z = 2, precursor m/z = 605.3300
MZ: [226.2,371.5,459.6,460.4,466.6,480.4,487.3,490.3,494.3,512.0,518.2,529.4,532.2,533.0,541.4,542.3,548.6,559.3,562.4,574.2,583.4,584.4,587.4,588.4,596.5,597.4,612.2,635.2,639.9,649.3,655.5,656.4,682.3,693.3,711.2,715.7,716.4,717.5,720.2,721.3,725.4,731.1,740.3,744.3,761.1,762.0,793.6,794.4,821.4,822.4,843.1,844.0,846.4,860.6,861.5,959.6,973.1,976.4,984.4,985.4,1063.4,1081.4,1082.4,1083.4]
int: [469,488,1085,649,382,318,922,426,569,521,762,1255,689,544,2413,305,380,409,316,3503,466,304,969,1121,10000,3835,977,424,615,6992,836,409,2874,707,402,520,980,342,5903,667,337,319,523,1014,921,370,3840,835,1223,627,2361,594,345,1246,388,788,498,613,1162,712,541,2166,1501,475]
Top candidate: KPYTPEFLSK - 0.99
Chemical formula: C58H88N12O16 | Theoretical neutral mass: 1208.6441 Da | Mass error: +1.1 ppm | Source protein: Circadian clock-controlled protein (BEMITA_LOCUS5118, A0A9P0A9L7) | Position in protein: 32-41 | Taxon: Bemisia tabaci
Ion assignments: b2 = 226.2 | b4 = 490.3 | y4 = 494.3 | y9++ = 541.4 | a5 = 559.3 | b5 = 587.4 | p-H2O++ = 596.5 | b6 = 716.4 | b6 isotope = 717.5 | y6 = 720.2 | y6 isotope = 721.3 | y7 = 821.4 | y7 isotope = 822.4 | b7-NH3 = 846.4 | b8 = 976.4 | y8 = 984.4 | y8 isotope = 985.4 | y9 = 1081.4 | y9 isotope = 1082.4

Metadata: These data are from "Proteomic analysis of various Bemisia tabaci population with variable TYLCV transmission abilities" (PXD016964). Organism of origin: Bemisia tabaci. Sample details: material: whole adult insects; medium: cotton seedlings. The proteins underwent trypsin digestion. The experiment used LTQ Orbitrap Velos as its mass spectrometer. The fragment scans are low resolution (about ±0.5 m/z).